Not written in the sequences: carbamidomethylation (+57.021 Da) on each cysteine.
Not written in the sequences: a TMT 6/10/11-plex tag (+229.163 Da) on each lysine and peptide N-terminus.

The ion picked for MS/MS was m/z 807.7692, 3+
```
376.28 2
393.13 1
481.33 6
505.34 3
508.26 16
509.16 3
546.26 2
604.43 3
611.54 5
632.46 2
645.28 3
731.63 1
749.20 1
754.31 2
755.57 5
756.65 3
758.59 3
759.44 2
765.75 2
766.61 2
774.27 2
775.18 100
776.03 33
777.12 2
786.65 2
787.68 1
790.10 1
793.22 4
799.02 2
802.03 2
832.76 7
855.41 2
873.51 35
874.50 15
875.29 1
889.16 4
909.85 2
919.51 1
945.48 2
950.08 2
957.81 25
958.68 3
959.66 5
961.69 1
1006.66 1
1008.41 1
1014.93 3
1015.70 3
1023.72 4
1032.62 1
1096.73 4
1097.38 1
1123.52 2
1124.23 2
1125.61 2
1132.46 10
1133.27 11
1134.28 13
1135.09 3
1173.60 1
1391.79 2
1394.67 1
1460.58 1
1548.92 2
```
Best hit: YDHLDPTEMEKVEK
Match probability: 99%
Backbone bonds with an ion: 9 of 13
Source protein: Heat shock 70 kDa protein 4L (HSPA4L, O95757)
Order not shown by the fragments: Y1-D2, P6-E8, M9-E10
Ion assignments:
mz,ion
376.28,y1+
481.33,y4++
505.34,y2+
508.26,b2+
509.16,b2+ isotope
604.43,y3+
611.54,y6++
645.28,b3+
775.18,y9++
802.03,precursor-H2O+++
832.76,y10++
855.41,b5-H2O+
873.51,b5+
874.50,b5+ isotope
889.16,y11++
957.81,y12++
1023.72,b13++
1548.92,y9+

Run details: Organism of origin: Homo sapiens. Recorded for this sample: fraction: 18. Enzymatic digestion was performed using trypsin. The fragmentation method was CID, and the measurements were made on Orbitrap Fusion Lumos. Expect fragment mass errors of up to 0.5 m/z.